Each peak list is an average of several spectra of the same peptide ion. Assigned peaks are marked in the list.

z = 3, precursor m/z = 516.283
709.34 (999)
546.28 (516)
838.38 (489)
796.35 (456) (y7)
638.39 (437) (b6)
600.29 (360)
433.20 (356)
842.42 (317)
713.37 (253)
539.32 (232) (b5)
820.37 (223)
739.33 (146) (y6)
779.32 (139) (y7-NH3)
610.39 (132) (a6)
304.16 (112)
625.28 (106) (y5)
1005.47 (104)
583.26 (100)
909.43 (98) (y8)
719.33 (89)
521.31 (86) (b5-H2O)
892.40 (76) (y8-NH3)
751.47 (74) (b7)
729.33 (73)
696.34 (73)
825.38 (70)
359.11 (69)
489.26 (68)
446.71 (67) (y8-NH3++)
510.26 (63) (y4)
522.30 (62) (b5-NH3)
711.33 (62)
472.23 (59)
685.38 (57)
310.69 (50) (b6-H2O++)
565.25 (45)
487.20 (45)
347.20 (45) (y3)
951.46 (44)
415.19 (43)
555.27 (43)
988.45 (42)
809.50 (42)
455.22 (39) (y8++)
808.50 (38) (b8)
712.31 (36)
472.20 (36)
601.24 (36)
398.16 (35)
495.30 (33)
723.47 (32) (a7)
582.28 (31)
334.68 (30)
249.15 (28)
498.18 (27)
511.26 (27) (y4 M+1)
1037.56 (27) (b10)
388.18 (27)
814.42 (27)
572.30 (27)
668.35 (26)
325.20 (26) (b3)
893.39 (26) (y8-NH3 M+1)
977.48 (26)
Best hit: RPALTVLGNDYATR
Match probability: 0.99
Also possible: -
Mods: none | Calculated monoisotopic mass: 1545.8263 Da | Bond coverage: 8 of 13

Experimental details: The sample was sourced from Zea mays. Frag. method: CID.